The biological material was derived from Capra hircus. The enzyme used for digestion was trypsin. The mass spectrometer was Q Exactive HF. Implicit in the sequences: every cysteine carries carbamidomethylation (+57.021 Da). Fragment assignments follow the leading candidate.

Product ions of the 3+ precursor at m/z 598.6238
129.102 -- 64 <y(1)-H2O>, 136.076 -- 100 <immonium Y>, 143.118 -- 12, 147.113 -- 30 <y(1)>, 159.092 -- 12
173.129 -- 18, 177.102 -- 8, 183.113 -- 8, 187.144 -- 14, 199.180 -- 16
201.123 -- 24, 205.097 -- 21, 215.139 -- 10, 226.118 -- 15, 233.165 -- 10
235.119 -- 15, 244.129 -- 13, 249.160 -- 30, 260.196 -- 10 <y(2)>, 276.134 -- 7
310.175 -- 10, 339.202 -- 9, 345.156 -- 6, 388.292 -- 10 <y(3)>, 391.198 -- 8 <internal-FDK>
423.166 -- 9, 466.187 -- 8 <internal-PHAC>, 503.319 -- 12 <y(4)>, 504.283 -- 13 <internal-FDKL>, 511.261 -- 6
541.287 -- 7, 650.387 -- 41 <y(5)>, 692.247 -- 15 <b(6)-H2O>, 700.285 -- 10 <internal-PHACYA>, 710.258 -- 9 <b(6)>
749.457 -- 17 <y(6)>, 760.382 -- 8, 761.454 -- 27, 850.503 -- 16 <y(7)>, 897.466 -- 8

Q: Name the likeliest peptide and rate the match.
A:
1. EDPHACYATVFDKLK | 0.99

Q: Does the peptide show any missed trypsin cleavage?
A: After K13; 1 in total.